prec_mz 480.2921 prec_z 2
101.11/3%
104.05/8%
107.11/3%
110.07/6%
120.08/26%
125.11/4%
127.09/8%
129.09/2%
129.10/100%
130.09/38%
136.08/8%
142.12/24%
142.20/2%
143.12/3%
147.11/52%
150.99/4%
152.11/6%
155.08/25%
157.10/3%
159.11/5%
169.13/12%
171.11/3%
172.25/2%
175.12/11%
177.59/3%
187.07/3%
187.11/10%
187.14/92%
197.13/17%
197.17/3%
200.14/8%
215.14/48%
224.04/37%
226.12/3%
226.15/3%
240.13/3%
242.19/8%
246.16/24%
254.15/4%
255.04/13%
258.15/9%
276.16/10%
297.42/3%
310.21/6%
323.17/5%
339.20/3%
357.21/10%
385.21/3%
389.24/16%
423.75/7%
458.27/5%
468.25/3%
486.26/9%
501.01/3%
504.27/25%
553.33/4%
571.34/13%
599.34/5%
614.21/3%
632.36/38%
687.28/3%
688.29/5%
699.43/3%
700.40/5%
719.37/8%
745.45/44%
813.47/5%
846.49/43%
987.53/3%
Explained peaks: 147.11 -> y1 +K, 276.16 -> y2 +E, 389.24 -> y3 +I, 504.27 -> y4 +D, 632.36 -> y5 +K, 745.45 -> y6 +I, 846.49 -> y7 +T, 423.75 -> y7(2+), 215.14 -> b2 +IT, 571.34 -> b5 +IKD, 813.47 -> b7 +IE, 129.10 -> y1-18, 130.09 -> y1-17, 258.15 -> y2-18, 486.26 -> y4-18, 197.13 -> b2-18, 310.21 -> b3-18, 553.33 -> b5-18, 187.14 -> a2, 242.19 -> internal-IK, 357.21 -> internal-IKD, 101.11 -> imm(K)
Top candidate: ITIKDIEK (99%)
Modifications: none
Theoretical neutral mass: 958.5699 Da
Backbone bonds with an ion: 7 of 7
Protein: Inosine-5'-monophosphate dehydrogenase (guaB, P21879)
Position in protein: 199-206
Protein's organism: Bacillus subtilis
Precursor neutral mass: 958.570 Da

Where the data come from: The sample was obtained from Bacillus subtilis subsp. subtilis str. 168. Enzyme used for proteolysis: trypsin. Spectra from Q Exactive.